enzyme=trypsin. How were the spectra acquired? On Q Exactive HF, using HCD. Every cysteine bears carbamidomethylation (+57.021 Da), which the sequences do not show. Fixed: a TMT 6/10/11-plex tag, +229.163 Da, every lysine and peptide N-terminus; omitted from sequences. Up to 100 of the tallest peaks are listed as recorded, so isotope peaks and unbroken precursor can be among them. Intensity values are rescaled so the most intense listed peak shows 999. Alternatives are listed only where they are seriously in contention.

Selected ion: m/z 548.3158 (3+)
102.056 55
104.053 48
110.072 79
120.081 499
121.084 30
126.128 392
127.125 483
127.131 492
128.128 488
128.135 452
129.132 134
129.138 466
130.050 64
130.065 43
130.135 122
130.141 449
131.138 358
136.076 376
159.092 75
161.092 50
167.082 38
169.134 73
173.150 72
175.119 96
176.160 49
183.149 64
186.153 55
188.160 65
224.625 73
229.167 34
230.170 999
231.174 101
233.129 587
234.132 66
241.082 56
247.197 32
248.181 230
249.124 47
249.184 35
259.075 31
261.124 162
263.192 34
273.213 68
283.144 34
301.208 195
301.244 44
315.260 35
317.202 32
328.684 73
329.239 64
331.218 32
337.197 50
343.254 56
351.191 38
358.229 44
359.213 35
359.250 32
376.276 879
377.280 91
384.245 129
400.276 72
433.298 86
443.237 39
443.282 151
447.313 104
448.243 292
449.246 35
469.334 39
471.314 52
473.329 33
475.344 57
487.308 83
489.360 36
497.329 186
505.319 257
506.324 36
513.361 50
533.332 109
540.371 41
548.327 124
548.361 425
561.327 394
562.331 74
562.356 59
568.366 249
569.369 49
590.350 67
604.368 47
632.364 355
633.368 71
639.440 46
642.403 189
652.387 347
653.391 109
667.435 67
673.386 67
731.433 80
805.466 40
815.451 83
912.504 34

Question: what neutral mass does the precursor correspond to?
The expression (m/z − 1.00728) × 3 evaluates to 1641.926 Da.

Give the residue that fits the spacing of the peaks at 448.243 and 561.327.
The gap amounts to 113.084; the matching residue is leucine or isoleucine (L/I) at residue mass 113.084.

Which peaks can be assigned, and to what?
376.276 = y1; 505.319 = y2; 652.387 = y3; 815.451 = y4; 912.504 = y5; 301.208 = b1; 448.243 = b2; 561.327 = b3; 632.364 = b4; 731.433 = b5; 359.250 = y1-NH3; 487.308 = y2-H2O; 384.245 = b2-CH4SO; 497.329 = b3-CH4SO; 568.366 = b4-CH4SO; 667.435 = b5-CH4SO; 273.213 = a1; 533.332 = a3; 604.368 = a4; 233.129 = internal PY-CO; 261.124 = internal PY; 102.056 = imm(E); 104.053 = imm(M); 120.081 = imm(F); 136.076 = imm(Y); 230.170 = whole tag; 126.128 = tag reporter; 127.125 = tag reporter; 127.131 = tag reporter; 128.128 = tag reporter; 128.135 = tag reporter; 129.132 = tag reporter; 129.138 = tag reporter; 130.135 = tag reporter; 130.141 = tag reporter; 131.138 = tag reporter; 121.084 = imm(F) isotope; 231.174 = whole tag isotope; 234.132 = internal PY-CO isotope; 377.280 = y1 isotope; 449.246 = b2 isotope; 506.324 = y2 isotope; 562.331 = b3 isotope; 569.369 = b4-CH4SO isotope; 633.368 = b4 isotope; 653.391 = y3 isotope

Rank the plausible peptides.
AM[Oxidation]LAVPYFEK 99%

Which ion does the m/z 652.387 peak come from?
m/z 652.387: y3, the last 3 residues (FEK), charge 1+.

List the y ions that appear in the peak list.
y1, y2, y3, y4 and y5.

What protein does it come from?
Peptidase M3A/M3B catalytic domain-containing protein (EMIHUDRAFT_454829, R1FF31), residues 525 to 534; the same sequence is also encoded elsewhere (other genes: 1).

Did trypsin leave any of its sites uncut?
None.